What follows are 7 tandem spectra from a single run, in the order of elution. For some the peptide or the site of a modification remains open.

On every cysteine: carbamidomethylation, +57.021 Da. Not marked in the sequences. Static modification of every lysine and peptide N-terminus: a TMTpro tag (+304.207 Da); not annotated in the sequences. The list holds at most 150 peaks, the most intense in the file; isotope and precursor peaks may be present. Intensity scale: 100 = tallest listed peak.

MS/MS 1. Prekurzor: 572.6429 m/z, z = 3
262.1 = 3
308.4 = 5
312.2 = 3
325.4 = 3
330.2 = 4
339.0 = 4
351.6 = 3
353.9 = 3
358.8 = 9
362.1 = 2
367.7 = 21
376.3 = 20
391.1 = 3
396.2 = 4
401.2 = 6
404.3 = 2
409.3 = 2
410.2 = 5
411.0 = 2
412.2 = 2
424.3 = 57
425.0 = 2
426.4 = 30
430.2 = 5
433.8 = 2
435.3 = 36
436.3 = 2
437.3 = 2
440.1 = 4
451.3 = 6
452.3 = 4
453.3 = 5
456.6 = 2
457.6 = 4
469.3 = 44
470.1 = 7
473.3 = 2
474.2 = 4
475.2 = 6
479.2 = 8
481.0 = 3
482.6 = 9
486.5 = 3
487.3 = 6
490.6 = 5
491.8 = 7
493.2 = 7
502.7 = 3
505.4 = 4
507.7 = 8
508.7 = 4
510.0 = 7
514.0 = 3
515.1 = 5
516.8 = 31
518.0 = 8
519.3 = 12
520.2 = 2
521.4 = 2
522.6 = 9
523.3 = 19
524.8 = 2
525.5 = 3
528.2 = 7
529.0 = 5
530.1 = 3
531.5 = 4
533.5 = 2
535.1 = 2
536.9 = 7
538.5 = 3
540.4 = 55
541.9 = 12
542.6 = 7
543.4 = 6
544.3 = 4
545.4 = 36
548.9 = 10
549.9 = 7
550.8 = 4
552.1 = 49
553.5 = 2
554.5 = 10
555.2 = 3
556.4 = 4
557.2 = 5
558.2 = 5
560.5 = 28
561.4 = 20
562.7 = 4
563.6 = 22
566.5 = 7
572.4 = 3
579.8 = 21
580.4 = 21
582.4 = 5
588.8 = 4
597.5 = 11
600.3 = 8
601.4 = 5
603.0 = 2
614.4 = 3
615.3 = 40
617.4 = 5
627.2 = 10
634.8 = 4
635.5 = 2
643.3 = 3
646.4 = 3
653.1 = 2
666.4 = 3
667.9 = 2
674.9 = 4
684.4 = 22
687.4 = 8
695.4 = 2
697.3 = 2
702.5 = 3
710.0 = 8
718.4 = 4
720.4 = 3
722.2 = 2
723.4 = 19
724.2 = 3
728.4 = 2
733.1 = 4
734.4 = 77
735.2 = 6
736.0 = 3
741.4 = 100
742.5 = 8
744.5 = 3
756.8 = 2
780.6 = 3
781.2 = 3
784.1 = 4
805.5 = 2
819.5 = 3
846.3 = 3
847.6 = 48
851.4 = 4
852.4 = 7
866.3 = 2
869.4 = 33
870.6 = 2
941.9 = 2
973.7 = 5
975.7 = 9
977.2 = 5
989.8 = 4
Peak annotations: no ion series assigned
Best match: unidentified

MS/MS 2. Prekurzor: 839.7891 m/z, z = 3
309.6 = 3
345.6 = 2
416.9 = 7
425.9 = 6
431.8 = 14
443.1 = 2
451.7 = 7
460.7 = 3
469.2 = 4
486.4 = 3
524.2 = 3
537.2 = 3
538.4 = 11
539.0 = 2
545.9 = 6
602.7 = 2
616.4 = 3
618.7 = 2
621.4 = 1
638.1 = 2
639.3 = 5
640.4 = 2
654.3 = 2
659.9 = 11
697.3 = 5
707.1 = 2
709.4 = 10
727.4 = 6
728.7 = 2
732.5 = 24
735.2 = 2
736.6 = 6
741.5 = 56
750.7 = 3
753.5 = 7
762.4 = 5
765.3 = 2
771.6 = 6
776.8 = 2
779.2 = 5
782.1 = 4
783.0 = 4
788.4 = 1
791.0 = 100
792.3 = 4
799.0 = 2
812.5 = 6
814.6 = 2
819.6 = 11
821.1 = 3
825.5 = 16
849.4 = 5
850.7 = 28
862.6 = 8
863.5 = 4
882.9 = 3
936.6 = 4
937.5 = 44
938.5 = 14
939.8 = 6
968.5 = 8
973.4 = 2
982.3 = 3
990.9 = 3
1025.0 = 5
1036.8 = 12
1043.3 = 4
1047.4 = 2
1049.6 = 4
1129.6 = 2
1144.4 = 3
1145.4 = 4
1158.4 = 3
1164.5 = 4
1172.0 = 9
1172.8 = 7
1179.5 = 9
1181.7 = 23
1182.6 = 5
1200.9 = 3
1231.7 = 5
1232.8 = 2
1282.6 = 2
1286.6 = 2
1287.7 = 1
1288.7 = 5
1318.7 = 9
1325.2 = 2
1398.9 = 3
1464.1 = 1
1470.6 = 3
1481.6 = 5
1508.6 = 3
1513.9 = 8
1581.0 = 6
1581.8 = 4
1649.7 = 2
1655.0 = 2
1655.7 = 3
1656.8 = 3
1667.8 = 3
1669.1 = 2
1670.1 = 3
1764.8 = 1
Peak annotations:
m/z 538.4: y(2)
m/z 753.5: y(4)
m/z 850.7: y(5)
m/z 937.5: y(6)
m/z 1036.8: y(7)
m/z 862.6: b(5)
m/z 431.8: b(5)++
m/z 1231.7: b(10)
m/z 616.4: b(10)++
m/z 1318.7: b(11)
m/z 659.9: b(11)++
m/z 741.5: b(12)++
m/z 791.0: b(13)++
m/z 1667.8: b(14)
m/z 1181.7: y(8)-H2O
m/z 819.6: y(14)-H2O++
m/z 732.5: b(12)-H2O++
m/z 825.5: b(14)-H2O++
m/z 863.5: b(5) iso1
m/z 938.5: y(6) iso1
m/z 1232.8: b(10) iso1
Best match: RSQAN[Deamidated]GAGALSYVSPNTSK (95%)
Formula: C95[13C]14H179N27[15N]4O36
Mass error: -1.0 ppm
Source protein: Poly(A)-specific ribonuclease PARN (PARN, O95453)
Organism: Homo sapiens

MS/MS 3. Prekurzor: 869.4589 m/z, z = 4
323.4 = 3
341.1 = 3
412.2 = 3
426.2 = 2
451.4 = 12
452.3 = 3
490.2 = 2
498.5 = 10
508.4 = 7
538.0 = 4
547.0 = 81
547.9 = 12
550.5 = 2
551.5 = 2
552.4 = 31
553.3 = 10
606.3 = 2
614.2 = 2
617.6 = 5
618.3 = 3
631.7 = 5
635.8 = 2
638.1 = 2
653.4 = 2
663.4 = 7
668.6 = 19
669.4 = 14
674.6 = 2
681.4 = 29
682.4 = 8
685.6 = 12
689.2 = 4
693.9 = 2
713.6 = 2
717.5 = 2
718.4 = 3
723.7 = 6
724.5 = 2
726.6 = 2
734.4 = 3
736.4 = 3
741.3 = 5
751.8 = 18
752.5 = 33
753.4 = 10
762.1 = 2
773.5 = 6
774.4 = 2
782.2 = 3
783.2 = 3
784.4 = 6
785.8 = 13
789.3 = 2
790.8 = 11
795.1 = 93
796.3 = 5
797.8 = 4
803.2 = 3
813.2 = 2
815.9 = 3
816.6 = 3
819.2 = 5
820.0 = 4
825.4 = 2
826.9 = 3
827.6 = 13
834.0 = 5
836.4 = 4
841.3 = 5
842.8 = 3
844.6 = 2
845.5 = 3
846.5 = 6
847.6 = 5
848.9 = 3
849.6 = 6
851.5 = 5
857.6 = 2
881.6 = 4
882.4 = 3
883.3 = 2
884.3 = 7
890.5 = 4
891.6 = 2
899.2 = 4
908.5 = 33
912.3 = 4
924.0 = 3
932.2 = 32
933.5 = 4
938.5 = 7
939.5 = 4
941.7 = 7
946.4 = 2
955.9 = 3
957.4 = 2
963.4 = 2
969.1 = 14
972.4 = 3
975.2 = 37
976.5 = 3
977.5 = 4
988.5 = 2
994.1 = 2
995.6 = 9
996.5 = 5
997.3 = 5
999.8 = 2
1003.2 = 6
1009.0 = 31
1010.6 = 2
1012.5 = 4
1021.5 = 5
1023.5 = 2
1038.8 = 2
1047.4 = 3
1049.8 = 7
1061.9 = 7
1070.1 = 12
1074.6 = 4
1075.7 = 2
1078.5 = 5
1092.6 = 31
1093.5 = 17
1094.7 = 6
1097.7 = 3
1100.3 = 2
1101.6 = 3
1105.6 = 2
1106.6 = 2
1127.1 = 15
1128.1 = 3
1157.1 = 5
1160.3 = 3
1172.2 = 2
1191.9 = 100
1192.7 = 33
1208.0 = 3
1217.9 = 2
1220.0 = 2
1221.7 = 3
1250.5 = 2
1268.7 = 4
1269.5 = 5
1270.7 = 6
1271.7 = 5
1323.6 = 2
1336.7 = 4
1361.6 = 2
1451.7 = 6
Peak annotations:
m/z 451.4: y(1)
m/z 552.4: y(2)
m/z 681.4: y(3)
m/z 752.5: y(4)
m/z 881.6: y(5)
m/z 938.5: y(6)
m/z 995.6: y(7)
m/z 1092.6: y(8)
m/z 547.0: y(8)++
m/z 1221.7: y(9)
m/z 1336.7: y(10)
m/z 1451.7: y(11)
m/z 685.6: b(10)++
m/z 790.8: b(12)++
m/z 1127.1: b(19)++
m/z 751.8: b(19)+++
m/z 1191.9: b(20)++
m/z 795.1: b(20)+++
m/z 908.5: b(24)+++
m/z 932.2: b(25)+++
m/z 975.2: b(26)+++
m/z 1009.0: b(27)+++
m/z 663.4: y(3)-H2O
m/z 1074.6: y(8)-H2O
m/z 498.5: b(6)++ or y(7)++
m/z 452.3: y(1) iso1
m/z 553.3: y(2) iso1
m/z 682.4: y(3) iso1
m/z 753.4: y(4) iso1
m/z 939.5: y(6) iso1
m/z 996.5: y(7) iso1
m/z 1075.7: y(8)-H2O iso1
m/z 1093.5: y(8) iso1
Best match: RLGQHVVGM[Oxidation]APLSVGSLDDEPGGEAETK as its M+1 isotope (95%)
Formula: C136[13C]14H247N37[15N]4O50S
Source protein: Elongation factor Ts, mitochondrial (TSFM, P43897)
Organism: Homo sapiens

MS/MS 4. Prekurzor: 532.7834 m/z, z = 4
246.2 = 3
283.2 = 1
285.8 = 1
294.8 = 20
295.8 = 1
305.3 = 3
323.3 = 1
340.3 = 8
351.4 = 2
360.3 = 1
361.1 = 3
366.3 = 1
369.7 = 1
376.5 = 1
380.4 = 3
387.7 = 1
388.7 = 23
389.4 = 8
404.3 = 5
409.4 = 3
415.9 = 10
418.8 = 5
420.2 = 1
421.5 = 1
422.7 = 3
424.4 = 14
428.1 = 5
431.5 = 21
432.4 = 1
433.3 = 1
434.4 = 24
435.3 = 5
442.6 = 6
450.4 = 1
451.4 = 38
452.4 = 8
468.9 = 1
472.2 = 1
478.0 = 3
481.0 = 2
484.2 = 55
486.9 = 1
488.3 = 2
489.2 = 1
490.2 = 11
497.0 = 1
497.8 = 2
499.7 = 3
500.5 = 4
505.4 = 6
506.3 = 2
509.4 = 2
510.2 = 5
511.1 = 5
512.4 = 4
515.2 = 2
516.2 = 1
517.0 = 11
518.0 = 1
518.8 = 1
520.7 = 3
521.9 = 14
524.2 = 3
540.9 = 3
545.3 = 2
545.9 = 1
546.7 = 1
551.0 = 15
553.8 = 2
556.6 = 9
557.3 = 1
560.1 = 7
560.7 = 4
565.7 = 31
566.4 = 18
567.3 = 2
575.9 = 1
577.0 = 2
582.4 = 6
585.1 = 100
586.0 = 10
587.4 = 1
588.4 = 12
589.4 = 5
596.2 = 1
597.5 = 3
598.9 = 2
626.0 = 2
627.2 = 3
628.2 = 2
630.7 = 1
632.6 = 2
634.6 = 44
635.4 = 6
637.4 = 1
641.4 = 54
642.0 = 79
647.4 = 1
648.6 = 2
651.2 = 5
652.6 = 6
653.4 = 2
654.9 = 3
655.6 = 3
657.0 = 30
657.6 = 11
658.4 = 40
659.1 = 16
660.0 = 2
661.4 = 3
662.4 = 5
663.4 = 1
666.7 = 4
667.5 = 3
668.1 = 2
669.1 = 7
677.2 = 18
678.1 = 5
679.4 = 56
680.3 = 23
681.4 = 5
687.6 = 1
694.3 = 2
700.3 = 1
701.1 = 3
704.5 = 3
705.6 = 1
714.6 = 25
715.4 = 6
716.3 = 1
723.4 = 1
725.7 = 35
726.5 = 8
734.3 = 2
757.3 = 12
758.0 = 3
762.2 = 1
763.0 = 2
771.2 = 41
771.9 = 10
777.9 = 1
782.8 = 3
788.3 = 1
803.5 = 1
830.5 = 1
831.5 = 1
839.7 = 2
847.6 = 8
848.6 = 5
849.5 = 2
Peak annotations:
m/z 451.4: y(1)
m/z 588.4: y(2)
m/z 294.8: y(2)++
m/z 431.5: y(4)++
m/z 556.6: y(6)++
m/z 585.1: y(7)++
m/z 641.4: y(8)++
m/z 677.2: y(9)++
m/z 725.7: y(10)++
m/z 484.2: y(10)+++
m/z 434.4: b(1)
m/z 679.4: b(3)
m/z 847.6: b(5)
m/z 424.4: b(5)++
m/z 634.6: b(9)++
m/z 714.6: b(10)++
m/z 771.2: b(11)++
m/z 661.4: b(3)-H2O
m/z 662.4: b(3)-NH3
m/z 565.7: y(12)+++ or b(8)++
m/z 435.3: b(1) iso1
m/z 452.4: y(1) iso1
m/z 589.4: y(2) iso1
m/z 663.4: b(3)-NH3 iso1
m/z 680.3: b(3) iso1
Best match: EMNPALGIDCLHK with a sodium ion in place of a proton (+21.982 Da); the site is not settled (90%)
Source protein: T-complex protein 1 subunit epsilon (CCT5, P48643)
Organism: Homo sapiens

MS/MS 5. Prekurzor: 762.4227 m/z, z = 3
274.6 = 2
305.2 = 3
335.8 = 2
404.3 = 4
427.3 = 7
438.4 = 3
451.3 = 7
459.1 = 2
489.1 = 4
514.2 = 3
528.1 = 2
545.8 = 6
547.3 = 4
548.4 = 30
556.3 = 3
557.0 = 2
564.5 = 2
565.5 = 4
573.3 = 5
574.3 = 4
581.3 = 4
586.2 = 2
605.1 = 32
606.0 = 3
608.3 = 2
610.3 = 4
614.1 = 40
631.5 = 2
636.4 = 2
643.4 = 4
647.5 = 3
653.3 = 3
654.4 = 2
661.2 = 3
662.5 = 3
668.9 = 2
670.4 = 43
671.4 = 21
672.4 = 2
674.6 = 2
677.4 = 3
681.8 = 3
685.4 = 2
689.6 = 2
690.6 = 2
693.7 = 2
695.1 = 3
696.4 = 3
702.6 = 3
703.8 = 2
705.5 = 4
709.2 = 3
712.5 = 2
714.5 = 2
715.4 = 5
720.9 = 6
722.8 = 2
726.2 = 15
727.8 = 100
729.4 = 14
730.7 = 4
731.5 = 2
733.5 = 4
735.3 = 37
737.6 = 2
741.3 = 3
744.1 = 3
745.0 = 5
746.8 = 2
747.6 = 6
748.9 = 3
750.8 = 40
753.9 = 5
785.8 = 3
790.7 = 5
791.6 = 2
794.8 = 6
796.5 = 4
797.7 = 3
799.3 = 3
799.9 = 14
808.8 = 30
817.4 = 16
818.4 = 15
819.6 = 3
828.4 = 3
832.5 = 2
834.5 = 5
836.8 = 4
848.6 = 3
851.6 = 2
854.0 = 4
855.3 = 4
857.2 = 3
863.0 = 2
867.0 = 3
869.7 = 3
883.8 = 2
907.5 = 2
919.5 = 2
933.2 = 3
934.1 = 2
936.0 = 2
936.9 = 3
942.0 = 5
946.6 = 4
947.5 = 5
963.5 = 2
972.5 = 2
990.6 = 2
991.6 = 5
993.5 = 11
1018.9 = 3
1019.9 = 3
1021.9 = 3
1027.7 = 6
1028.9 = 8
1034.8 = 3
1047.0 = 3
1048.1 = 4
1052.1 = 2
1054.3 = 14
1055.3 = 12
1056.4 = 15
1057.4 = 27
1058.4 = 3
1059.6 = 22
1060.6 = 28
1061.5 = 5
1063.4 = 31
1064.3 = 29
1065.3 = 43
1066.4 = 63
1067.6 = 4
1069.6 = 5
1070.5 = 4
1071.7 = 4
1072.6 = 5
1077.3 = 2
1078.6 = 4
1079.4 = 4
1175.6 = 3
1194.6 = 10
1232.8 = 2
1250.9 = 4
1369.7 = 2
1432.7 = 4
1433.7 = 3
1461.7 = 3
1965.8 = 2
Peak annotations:
m/z 573.3: y(5)
m/z 670.4: y(6)
m/z 817.4: y(7)
m/z 946.6: y(8)
m/z 1059.6: y(9)
m/z 404.3: b(1)
m/z 614.1: b(5)++
m/z 735.3: b(7)++
m/z 1027.7: b(12)++
m/z 1056.4: b(13)++
m/z 726.2: b(7)-H2O++
m/z 808.8: b(8)++ or a(2)
m/z 671.4: y(6) iso1
Best match: VKW[Dioxidation]GDIEFPPPFGR (85%)
Formula: C96[13C]14H163N21[15N]4O27
Mass error: -1.7 ppm
Source protein: ATP-citrate synthase (ACLY, P53396)
Organism: Homo sapiens

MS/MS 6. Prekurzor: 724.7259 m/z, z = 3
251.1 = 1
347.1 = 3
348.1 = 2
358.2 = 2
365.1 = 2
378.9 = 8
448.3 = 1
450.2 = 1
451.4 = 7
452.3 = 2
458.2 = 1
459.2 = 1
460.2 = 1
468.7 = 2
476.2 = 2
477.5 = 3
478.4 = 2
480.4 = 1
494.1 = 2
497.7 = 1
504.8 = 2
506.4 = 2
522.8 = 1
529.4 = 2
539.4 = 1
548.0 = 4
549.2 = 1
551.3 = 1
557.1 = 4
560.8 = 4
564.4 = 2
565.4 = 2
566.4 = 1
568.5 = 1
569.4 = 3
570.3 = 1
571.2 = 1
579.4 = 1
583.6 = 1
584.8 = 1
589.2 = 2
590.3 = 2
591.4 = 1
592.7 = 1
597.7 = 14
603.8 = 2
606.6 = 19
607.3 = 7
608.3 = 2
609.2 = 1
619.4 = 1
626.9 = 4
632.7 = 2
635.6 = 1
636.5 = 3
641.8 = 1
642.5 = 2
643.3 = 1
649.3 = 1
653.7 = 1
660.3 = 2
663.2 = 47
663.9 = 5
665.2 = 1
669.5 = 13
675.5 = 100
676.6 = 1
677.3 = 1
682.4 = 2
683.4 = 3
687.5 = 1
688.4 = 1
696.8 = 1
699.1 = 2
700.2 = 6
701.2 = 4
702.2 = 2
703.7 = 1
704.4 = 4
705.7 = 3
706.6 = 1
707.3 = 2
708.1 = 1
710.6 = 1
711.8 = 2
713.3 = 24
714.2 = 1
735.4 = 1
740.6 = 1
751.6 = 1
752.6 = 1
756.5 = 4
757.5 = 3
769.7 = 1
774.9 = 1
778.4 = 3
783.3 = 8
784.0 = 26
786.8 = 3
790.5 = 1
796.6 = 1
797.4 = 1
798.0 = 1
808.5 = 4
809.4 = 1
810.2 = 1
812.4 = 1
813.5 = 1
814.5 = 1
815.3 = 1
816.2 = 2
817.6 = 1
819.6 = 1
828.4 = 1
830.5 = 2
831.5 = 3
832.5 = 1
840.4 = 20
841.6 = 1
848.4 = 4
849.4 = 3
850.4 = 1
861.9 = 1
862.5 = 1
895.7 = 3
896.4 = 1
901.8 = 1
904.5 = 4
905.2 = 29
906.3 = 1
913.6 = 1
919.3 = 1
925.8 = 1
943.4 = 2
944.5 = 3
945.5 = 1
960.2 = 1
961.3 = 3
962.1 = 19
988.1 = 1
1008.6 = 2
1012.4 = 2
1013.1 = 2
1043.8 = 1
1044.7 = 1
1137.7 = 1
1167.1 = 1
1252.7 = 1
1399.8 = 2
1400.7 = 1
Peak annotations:
m/z 365.1: y(3)
m/z 848.4: y(7)
m/z 529.4: b(2)
m/z 642.5: b(3)
m/z 756.5: b(4)
m/z 378.9: b(4)++
m/z 506.4: b(7)++
m/z 557.1: b(8)++
m/z 606.6: b(9)++
m/z 663.2: b(10)++
m/z 840.4: b(13)++
m/z 904.5: b(14)++
m/z 347.1: y(3)-H2O
m/z 476.2: y(4)-H2O
m/z 589.2: y(5)-H2O
m/z 597.7: b(9)-H2O++ or b(9)-NH3++
m/z 643.3: b(3) iso1
Best match: SHINPTGTVLLQLENTM (99%)
Formula: C88[13C]7H159N23[15N]2O30S
Mass error: -1.0 ppm
Source protein: Alpha-galactosidase A (GLA, P06280)
Organism: Homo sapiens

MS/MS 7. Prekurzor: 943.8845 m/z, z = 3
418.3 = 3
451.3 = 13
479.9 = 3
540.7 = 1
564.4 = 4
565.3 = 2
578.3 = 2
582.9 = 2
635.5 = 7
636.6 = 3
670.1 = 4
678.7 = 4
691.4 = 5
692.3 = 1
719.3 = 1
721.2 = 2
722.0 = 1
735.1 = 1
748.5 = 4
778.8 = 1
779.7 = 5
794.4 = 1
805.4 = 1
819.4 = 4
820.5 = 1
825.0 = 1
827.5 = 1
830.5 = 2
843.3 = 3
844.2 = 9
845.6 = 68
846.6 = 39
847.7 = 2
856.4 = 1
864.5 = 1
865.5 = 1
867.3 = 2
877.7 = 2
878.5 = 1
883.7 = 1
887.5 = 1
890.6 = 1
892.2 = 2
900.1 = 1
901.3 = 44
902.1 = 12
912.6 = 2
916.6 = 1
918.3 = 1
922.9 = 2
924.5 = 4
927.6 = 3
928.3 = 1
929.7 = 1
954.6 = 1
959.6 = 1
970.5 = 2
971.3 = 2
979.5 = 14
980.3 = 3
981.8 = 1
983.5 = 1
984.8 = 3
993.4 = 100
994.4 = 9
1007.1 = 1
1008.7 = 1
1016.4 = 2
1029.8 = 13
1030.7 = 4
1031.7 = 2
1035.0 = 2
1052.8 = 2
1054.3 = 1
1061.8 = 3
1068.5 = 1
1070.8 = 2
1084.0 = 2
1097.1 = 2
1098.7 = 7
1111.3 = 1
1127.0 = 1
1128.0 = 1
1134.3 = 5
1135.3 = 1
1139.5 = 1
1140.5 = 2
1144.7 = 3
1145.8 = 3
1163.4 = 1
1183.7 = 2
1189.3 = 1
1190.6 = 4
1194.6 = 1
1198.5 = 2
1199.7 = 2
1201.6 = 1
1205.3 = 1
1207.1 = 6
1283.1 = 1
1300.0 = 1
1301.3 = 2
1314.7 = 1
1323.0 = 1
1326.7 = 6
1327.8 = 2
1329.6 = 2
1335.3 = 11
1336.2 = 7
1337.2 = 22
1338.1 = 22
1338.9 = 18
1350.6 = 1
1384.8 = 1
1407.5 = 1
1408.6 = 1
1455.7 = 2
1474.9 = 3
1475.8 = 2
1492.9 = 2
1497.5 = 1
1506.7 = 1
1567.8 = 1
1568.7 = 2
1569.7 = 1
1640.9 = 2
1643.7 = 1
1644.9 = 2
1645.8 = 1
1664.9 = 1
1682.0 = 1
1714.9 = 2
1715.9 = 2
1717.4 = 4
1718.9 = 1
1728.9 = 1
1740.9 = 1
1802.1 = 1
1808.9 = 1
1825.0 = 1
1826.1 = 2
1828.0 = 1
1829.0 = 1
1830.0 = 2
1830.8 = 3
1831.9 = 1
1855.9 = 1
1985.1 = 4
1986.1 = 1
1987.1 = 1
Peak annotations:
m/z 451.3: y(1)
m/z 564.4: y(2)
m/z 635.5: y(3)
m/z 748.5: y(4)
m/z 845.6: y(5)
m/z 479.9: y(6)++
m/z 1029.8: y(7)
m/z 1144.7: y(8)
m/z 418.3: b(1)
m/z 691.4: b(3)
m/z 819.4: b(4)
m/z 1338.9: b(6)
m/z 670.1: b(6)++
m/z 901.3: b(9)++
m/z 1985.1: b(11)
m/z 993.4: b(11)++
m/z 1474.9: y(10)-NH3
m/z 892.2: b(9)-H2O++
m/z 927.6: b(10)-H2O++
m/z 565.3: y(2) iso1
m/z 636.6: y(3) iso1
m/z 692.3: b(3) iso1
m/z 820.5: b(4) iso1
m/z 846.6: y(5) iso1
m/z 1030.7: y(7) iso1
m/z 1145.8: y(8) iso1
m/z 1475.8: y(10)-NH3 iso1
m/z 1986.1: b(11) iso1
Best match: LCIQSKW[Dioxidation]EDAIPLALK (90%)
Formula: C110[13C]21H216N24[15N]6O35S
Mass error: +0.9 ppm
Source protein: Leukotriene A-4 hydrolase (LTA4H, P09960)
Organism: Homo sapiens

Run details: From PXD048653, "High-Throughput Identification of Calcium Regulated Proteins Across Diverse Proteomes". Taxon: Homo sapiens. Proteome integral solubility alteration (PISA) thermal stability assays were used to find proteins whose thermostability changes with calcium, across human cell lysate, yeast lysate and mouse mitochondria. In these runs, HEK293T lysates treated with EGTA, calcium, magnesium or calcium plus magnesium were heated over a 42-62 °C gradient, and the soluble fractions were TMTpro-multiplexed and fractionated. HEK293T lysate mixed with EGTA, CaCl2, MgCl2 or both, heated 42-62 °C, soluble fraction collected; reduced, alkylated, SP3 cleanup, LysC/trypsin digestion, TMTpro labelling, fractionation; Orbitrap Eclipse LC-MS/MS. Sample conditions: strain: HEK293T; material: cell lysate, soluble fraction after heating; treatment: thermal gradient 42-62 °C (PISA); fraction: 3. Proteolytic enzyme: trypsin. The measurements used Orbitrap Eclipse as the mass spectrometer and CID for fragmentation. Fragment tolerance: 0.5 m/z.